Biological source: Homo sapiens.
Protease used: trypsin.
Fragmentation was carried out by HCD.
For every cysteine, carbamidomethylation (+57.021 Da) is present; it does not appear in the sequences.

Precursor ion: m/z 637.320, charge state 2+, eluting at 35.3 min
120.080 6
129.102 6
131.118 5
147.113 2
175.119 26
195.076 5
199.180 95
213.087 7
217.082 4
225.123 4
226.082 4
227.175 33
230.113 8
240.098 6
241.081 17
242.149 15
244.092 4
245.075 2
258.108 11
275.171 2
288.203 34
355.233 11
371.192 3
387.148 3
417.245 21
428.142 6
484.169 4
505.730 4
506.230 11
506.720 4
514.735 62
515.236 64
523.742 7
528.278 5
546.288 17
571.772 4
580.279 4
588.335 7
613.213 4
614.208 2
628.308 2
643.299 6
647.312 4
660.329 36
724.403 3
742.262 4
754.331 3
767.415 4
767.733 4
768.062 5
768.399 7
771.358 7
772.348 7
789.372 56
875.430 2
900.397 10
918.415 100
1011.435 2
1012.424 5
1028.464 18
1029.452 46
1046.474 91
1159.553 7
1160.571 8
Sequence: LLQEENEELR as its M+1 isotope 90%
Modifications: none
Share of listed intensity explained: 84%
Source protein: Tight junction-associated protein 1 (TJAP1, Q5JTD0)
Organism: Homo sapiens
Observed mass: 1272.625 Da (M+1 peak)
Residues whose order the peaks leave open: none
Matched peaks: 175.119 = y1, 199.180 = a2, 226.082 = int EN-18, 227.175 = b2, 230.113 = int QE-28, 240.098 = int QE-18, 242.149 = int LQ, 244.092 = int EN, 258.108 = int QE, 288.203 = y2, 355.233 = b3, 371.192 = int LQE, 387.148 = int QEE, 417.245 = y3, 514.735 = y8-18^2+, 515.236 = y8-18^2+ isotope, 523.742 = y8^2+, 528.278 = y4-18, 546.288 = y4, 571.772 = y9-17^2+, 580.279 = y9^2+, 628.308 = p-17^2+, 643.299 = y5-17, 660.329 = y5, 771.358 = y6-18, 772.348 = y6-17, 789.372 = y6, 900.397 = y7-18, 918.415 = y7, 1028.464 = y8-18, 1029.452 = y8-17, 1046.474 = y8, 1159.553 = y9